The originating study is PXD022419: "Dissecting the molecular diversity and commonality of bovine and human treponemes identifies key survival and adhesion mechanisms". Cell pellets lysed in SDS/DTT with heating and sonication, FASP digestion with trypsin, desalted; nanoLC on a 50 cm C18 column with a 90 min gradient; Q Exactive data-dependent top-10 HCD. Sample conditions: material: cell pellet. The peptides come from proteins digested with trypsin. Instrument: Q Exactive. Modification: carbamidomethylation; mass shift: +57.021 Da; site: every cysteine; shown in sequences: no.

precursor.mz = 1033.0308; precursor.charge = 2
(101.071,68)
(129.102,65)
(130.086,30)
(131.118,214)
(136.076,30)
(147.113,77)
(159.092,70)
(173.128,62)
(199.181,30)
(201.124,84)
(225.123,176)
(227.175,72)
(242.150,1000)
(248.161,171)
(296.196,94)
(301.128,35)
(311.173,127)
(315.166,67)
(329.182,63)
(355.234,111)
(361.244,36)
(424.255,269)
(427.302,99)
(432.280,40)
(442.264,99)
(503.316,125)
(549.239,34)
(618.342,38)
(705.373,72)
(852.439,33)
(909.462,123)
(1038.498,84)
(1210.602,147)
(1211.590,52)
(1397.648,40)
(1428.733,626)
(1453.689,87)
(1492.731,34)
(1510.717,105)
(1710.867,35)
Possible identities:
1. IQLSIGGWTAEGFSDAALTK, 99%
Modifications: none
Formula: C93H145N23O30
Calculated monoisotopic mass: 2064.0528 Da
Mass error: -2.8 ppm
Intensity explained: 72%
Precursor neutral mass: 2064.047 Da
Ion assignments:
101.071  imm(Q)
129.102  y1-H2O
130.086  y1-NH3
147.113  y1
159.092  imm(W)
173.128  int. LS-CO
201.124  int. LS
225.123  b2-NH3
242.150  b2
248.161  y2
301.128  int. GGW
311.173  int. QLS-H2O
315.166  int. SIGG
329.182  int. QLS
355.234  b3
361.244  y3
424.255  b4-H2O
432.280  y4
442.264  b4
503.316  y5
618.342  y6
705.373  y7
852.439  y8
909.462  y9
1038.498  y10
1210.602  y12
1453.689  y14
1510.717  y15